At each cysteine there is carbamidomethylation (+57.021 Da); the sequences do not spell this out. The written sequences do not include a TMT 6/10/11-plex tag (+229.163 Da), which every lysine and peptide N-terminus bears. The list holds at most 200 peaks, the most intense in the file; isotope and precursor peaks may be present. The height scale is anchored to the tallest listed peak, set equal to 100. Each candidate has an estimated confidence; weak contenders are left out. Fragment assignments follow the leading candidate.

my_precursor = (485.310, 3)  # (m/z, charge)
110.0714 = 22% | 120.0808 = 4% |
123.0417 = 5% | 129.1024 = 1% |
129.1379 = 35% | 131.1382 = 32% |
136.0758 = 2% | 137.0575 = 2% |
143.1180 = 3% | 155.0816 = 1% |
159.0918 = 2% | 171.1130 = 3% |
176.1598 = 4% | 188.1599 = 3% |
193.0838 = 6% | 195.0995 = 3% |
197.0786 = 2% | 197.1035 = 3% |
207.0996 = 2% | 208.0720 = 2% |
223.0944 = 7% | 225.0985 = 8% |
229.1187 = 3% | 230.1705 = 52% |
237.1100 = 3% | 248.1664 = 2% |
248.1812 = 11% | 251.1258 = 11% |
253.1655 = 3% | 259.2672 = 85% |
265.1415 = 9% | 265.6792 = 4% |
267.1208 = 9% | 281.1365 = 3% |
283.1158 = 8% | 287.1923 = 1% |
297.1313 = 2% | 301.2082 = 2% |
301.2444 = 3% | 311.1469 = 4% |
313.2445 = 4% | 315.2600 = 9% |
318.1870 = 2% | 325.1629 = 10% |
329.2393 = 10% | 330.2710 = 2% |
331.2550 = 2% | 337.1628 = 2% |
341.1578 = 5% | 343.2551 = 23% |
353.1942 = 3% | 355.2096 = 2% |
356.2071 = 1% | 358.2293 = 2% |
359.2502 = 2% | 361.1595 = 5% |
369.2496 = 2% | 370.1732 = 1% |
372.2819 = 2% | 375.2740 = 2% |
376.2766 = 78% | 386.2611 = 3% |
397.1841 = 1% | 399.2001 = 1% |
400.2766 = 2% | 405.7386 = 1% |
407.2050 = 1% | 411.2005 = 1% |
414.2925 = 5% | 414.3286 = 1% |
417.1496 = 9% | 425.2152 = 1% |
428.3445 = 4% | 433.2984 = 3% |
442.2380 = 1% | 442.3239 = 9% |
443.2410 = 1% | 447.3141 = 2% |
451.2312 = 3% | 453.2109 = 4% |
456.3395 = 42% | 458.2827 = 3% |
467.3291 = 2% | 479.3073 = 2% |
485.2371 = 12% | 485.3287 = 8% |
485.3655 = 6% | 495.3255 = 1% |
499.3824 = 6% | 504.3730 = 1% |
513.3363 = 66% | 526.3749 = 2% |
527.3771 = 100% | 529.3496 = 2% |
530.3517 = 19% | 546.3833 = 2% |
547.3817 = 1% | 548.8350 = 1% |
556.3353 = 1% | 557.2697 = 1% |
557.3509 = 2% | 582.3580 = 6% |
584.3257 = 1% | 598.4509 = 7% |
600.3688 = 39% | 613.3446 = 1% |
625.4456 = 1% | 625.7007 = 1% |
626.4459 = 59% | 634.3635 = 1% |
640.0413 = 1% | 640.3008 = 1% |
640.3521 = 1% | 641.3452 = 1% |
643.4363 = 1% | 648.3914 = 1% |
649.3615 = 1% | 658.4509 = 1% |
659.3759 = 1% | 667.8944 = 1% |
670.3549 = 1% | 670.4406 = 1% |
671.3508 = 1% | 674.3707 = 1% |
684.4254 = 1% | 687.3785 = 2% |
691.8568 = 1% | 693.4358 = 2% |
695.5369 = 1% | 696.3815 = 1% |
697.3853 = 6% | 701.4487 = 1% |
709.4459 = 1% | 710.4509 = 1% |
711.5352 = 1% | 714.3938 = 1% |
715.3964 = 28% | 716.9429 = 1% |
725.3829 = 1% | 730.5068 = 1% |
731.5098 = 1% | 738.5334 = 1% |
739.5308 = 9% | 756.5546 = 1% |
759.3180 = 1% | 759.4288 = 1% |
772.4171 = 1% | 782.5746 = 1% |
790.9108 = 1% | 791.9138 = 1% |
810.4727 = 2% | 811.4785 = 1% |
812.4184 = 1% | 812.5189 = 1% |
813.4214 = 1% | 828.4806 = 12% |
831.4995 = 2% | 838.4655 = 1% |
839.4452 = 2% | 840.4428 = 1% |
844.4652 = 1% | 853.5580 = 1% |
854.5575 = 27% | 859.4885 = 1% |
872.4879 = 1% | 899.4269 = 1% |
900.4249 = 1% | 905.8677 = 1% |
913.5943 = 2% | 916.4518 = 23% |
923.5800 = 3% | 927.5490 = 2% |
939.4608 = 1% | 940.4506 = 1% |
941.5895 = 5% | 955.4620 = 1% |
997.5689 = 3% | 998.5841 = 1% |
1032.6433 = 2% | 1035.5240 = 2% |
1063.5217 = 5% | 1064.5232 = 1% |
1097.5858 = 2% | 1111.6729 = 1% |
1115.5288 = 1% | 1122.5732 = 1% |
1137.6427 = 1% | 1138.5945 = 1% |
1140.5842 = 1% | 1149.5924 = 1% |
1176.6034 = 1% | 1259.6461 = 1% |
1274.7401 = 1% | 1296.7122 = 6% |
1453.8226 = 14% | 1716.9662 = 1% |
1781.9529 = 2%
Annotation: immonium H (110.0714); tag reporter (129.1379); tag reporter (131.1382); int. AV-CO (143.1180); int. AV (171.1130); int. SH-CO (197.1035); int. SH (225.0985); int. LD (229.1187); cleaved tag (230.1705); a1 (315.2600); b1 (343.2551); y1-NH3 (359.2502); y1 (376.2766); y5-H2O 2+ (405.7386); a2 (428.3445); int. LDSH (453.2109); b2 (456.3395); parent-H2O 3+ (479.3073); y2-H2O (495.3255); a3 (499.3824); y2 (513.3363); b3 (527.3771); y8 2+ (556.3353); y3-H2O (582.3580); a4 (598.4509); y3 (600.3688); b4 (626.4459); y4-H2O (697.3853); a5 (711.5352); y4 (715.3964); b5 (739.5308); y5-H2O (810.4727); y5-H2O 13C (811.4785); y5 (828.4806); b6 (854.5575); a7 (913.5943); b7-H2O (923.5800); y6 (927.5490); b7 (941.5895); y8 (1111.6729)
Candidate sequences:
1) LLAVLDSHK - 99%
PTMs: only the fixed ones; Molecular formula: C61[13C]8H118N14[15N]2O17; Calculated mass: 1452.9070 Da; Share of listed intensity explained: 60%; From protein: Putative ADP-ribose pyrophosphatase YjhB (yjhB, C0SPC3); Protein positions: 129-137; Protein's organism: Bacillus subtilis

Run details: Sample species: Bacillus subtilis PY79. Digestion enzyme: trypsin. Acquisition instrument: Orbitrap Fusion.